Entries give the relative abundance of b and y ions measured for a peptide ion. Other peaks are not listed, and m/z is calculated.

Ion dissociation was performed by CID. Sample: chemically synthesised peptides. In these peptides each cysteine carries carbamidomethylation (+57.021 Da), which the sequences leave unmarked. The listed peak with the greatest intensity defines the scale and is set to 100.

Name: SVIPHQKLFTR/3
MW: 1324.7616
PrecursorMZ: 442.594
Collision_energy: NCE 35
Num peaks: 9
187.108 12 b2
300.192 4 b3
397.245 2 b4
423.235 4 y3
465.269 14 y7^2
513.796 67 y8^2
536.319 2 y4
570.338 100 y9^2
619.872 2 y10^2

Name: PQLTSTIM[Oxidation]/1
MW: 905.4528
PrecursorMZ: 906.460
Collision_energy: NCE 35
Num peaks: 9
279.137 4 y2
339.203 24 b3
380.185 4 y3
440.250 39 b4
467.217 10 y4
527.282 33 b5
628.330 29 b6
681.349 18 y6
741.414 100 b7

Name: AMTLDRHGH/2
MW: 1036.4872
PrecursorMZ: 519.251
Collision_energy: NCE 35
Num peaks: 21
156.077 16 y1
203.085 8 b2
213.098 17 y2
253.633 3 y4^2
304.133 15 b3
311.146 2 y5^2
350.157 12 y3
367.688 16 y6^2
413.205 6 b7^2
417.217 2 b4
418.212 100 y7^2
441.716 27 b8^2
483.732 27 y8^2
506.258 48 y4
532.244 7 b5
621.285 31 y5
688.345 19 b6
734.369 24 y6
825.404 29 b7
835.417 39 y7
882.425 73 b8

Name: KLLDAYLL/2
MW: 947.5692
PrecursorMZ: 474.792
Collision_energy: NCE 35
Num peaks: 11
242.186 2 b2
245.186 13 y2
352.703 2 b6^2
355.270 11 b3
408.249 12 y3
409.245 35 b7^2
541.334 14 b5
594.313 7 y5
704.398 35 b6
707.397 3 y6
817.482 100 b7

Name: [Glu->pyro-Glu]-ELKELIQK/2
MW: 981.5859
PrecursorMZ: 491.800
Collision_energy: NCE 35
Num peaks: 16
147.113 13 y1
225.123 4 b2
275.171 31 y2
353.218 23 b3
354.718 5 b6^2
379.742 45 y6^2
388.255 42 y3
418.747 1 b7^2
436.284 4 y7^2
482.261 74 b4
501.340 96 y4
595.345 56 b5
630.382 100 y5
708.429 64 b6
758.477 8 y6
836.488 34 b7

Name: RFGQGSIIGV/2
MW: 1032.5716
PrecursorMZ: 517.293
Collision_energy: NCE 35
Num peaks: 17
175.108 31 y2
288.192 34 y3
304.177 3 b2
361.198 1 b3
373.701 10 b7^2
401.276 5 y4
430.243 74 b8^2
458.754 64 b9^2
488.308 1 y5
489.257 10 b4
545.329 3 y6
546.278 3 b5
633.310 8 b6
730.409 3 y8
746.394 94 b7
859.478 100 b8
916.500 15 b9

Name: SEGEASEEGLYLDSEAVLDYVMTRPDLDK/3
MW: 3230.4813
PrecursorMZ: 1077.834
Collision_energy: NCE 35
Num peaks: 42
375.224 3 y3
403.146 3 b4
474.183 3 b5
488.250 1 y8^2
561.215 2 b6
587.304 4 y5
619.316 4 y10^2
676.829 2 y11^2
690.258 3 b7
733.371 3 y12^2
743.405 2 y6
782.906 4 y13^2
818.424 2 y14^2
819.300 9 b8
844.452 2 y7
876.322 3 b9
882.945 2 y15^2
926.461 13 y16^2
975.493 7 y8
983.975 26 y17^2
989.406 8 b10
1040.517 45 y18^2
1122.049 82 y19^2
1152.469 5 b11
1178.591 20 y20^2
1207.101 100 y21^2
1237.625 7 y10
1265.553 4 b12
1271.623 63 y22^2
1323.100 2 b24^2
1336.144 41 y23^2
1352.651 4 y11
1371.626 4 b25^2
1379.660 78 y24^2
1380.580 41 b13
1415.179 50 y25^2
1465.736 4 y12
1479.700 3 y26^2
1485.682 2 b27^2
1508.211 11 y27^2
1766.760 1 b17
1851.916 1 y16

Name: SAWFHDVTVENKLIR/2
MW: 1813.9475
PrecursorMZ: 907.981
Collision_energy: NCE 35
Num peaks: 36
288.203 4 y2
345.156 9 b3
401.287 6 y3
422.193 4 b7^2
436.272 4 y7^2
486.795 6 y8^2
492.224 11 b4
522.251 4 b9^2
529.382 28 y4
536.330 3 y9^2
586.772 6 b10^2
593.843 6 y10^2
629.283 18 b5
643.425 34 y5
662.373 48 y11^2
707.841 4 b12^2
735.907 35 y12^2
744.310 48 b6
772.468 38 y6
820.925 16 b14^2
828.946 47 y13^2
843.378 71 b7
864.465 46 y14^2
871.536 43 y7
944.426 9 b8
972.584 68 y8
1043.495 8 b9
1071.652 63 y9
1172.537 16 b10
1186.679 100 y10
1286.580 6 b11
1323.738 62 y11
1414.675 1 b12
1470.806 8 y12
1527.759 3 b13
1640.843 14 b14

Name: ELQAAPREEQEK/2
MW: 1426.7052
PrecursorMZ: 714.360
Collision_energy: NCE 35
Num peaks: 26
276.155 4 y2
371.193 7 b3
404.214 7 y3
442.230 4 b4
458.230 4 y7^2
493.749 7 y8^2
512.757 2 b9^2
513.267 7 b5
529.267 11 y9^2
533.257 11 y4
576.786 7 b10^2
593.297 42 y10^2
610.320 2 b6
641.307 9 b11^2
649.839 49 y11^2
662.299 9 y5
766.421 2 b7
818.400 4 y6
895.463 13 b8
915.453 100 y7
986.490 38 y8
1024.506 24 b9
1057.527 44 y9
1152.564 13 b10
1185.586 7 y10
1281.607 29 b11

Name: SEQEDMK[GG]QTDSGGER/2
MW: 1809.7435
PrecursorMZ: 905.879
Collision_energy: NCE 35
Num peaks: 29
304.162 1 y2
345.140 2 b3
361.183 2 y3
418.204 9 y4
474.183 3 b4
505.237 41 y5
546.257 2 y9^2
589.210 8 b5
611.778 2 y10^2
620.263 24 y6
669.291 2 y11^2
720.250 11 b6
721.311 46 y7
733.812 3 y12^2
797.842 11 y13^2
849.370 100 y8
862.363 1 y14^2
962.388 20 b7
1090.447 13 b8
1091.508 36 y9
1191.495 9 b9
1222.548 26 y10
1306.522 17 b10
1337.575 21 y11
1393.554 5 b11
1450.575 3 b12
1466.618 8 y12
1507.597 1 b13
1636.639 5 b14

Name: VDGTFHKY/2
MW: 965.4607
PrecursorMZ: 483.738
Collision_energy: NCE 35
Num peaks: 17
182.081 12 y1
215.103 14 b2
272.124 2 b3
297.655 4 y4^2
310.176 24 y2
348.179 2 y5^2
373.172 2 b4
376.690 100 y6^2
393.201 11 b7^2
434.203 40 y7^2
447.235 15 y3
594.303 13 y4
657.299 17 b6
695.351 4 y5
752.373 33 y6
785.394 14 b7
867.400 12 y7

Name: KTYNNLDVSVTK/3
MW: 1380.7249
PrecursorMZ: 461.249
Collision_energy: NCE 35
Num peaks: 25
147.113 1 y1
217.634 1 y4^2
230.150 2 b2
248.160 1 y2
267.168 4 y5^2
311.153 9 b5^2
324.682 5 y6^2
347.229 3 y3
367.695 71 b6^2
381.224 5 y7^2
393.213 2 b3
425.209 28 b7^2
434.261 21 y4
438.245 2 y8^2
474.743 5 b8^2
507.256 2 b4
518.259 2 b9^2
533.329 25 y5
618.317 2 b11^2
621.299 41 b5
627.322 1 y11^2
648.356 100 y6
734.383 4 b6
761.440 2 y7
849.410 3 b7

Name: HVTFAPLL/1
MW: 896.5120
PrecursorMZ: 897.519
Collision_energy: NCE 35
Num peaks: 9
338.182 4 b3
342.239 12 y3
413.276 4 y4
485.251 8 b4
556.288 100 b5
560.344 1 y5
653.341 6 b6
661.392 6 y6
766.425 39 b7